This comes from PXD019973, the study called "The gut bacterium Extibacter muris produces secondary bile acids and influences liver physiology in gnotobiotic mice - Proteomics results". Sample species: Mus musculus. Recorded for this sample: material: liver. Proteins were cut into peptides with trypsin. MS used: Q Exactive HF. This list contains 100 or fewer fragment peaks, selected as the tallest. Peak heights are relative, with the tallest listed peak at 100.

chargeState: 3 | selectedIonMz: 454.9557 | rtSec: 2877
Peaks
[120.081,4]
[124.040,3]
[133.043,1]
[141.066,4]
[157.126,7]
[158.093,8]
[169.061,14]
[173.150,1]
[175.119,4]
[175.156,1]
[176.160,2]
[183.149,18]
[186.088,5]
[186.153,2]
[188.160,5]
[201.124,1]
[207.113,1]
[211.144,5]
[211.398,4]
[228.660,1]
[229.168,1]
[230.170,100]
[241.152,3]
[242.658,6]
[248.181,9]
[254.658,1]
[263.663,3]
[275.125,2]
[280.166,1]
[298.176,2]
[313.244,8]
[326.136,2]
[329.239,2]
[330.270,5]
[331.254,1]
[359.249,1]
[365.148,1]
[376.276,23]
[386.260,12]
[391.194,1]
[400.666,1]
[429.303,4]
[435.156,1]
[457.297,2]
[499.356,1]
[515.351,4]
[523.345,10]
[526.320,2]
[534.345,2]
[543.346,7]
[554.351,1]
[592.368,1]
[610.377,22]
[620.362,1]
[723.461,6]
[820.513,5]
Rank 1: NAK[TMT6plex]PLSFK[TMT6plex]
Conf.: 0.99
Modified residues: a TMT 6/10/11-plex tag on K3 and a TMT 6/10/11-plex tag on K8
Elemental formula: C58[13C]8H109N13[15N]2O15
Theoretical neutral mass: 1361.8437 Da
Mass error: +1.2 ppm
Share of listed intensity explained: 62%
Bond coverage: 6 of 7
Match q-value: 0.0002
Species: Mus musculus
Precursor neutral mass: 1361.845 Da
Assigned peaks: tag ion at 230.170, y1 at 376.276, y3 at 610.377, b2-NH3 at 169.061, y2 at 523.345, a2 at 158.093, b3 at 543.346, y4 at 723.461, b2 at 186.088, y5 at 820.513, a3 at 515.351, imm. F at 120.081, b3-NH3++ at 263.663, b3-NH3 at 526.320, internal PLS at 298.176, internal PLS-H2O at 280.166, y3-H2O at 592.368, y1-NH3 at 359.249